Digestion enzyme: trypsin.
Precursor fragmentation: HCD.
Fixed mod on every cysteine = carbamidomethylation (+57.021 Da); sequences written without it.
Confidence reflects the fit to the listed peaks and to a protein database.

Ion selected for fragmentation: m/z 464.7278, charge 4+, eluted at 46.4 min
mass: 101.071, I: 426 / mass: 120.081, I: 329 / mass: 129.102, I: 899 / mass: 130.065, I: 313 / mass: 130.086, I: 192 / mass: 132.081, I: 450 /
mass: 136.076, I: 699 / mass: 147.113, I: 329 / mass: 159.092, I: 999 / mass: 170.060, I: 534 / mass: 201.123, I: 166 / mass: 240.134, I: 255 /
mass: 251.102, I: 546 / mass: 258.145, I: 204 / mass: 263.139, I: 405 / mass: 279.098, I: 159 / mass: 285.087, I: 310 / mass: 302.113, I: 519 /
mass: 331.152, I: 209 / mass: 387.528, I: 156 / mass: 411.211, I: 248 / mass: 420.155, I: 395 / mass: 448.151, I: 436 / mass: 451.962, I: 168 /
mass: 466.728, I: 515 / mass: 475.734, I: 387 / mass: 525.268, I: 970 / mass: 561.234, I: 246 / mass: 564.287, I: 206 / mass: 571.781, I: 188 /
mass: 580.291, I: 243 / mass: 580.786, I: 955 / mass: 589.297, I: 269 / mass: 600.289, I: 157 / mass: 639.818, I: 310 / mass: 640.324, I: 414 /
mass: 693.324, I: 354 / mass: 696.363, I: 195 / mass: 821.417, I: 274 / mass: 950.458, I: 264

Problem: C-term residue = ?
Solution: K (lysine).

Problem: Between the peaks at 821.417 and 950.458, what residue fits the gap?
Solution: The gap equals 129.041 and corresponds to glutamate (E), which has a residue mass of 129.043.

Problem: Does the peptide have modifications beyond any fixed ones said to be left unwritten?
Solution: Negative.

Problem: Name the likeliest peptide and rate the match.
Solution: WDYLTQVEKECKEK
Confidence: 99%

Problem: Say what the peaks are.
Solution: W immonium = 159.092 | y8(2+) = 525.268 | y9-NH3(2+) = 580.786 | y1-H2O = 129.102 | Y immonium = 136.076 | int(DY-CO) = 251.102 | b2 = 302.113 | y7-H2O(2+) = 466.728 | Q immonium = 101.071 | y10(2+) M+1 = 640.324 | y7(2+) = 475.734 | y5 = 693.324 | y1 = 147.113 | y10(2+) = 639.818 | y6 = 821.417 | y9(2+) = 589.297 | y7 = 950.458 | y6(2+) = 411.211 | y9-H2O(2+) = 580.291 | y4 = 564.287 | y2-H2O = 258.145 | y11(2+) = 696.363 | y1-NH3 = 130.086 | int(DY) = 279.098

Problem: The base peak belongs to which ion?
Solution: The ion W immonium gives the peak at m/z 159.092; it corresponds to the immonium ion of tryptophan.

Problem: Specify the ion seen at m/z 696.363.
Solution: The identity of the m/z 696.363 peak is y11(2+): the last 11 residues (LTQVEKECKEK), charge 2+.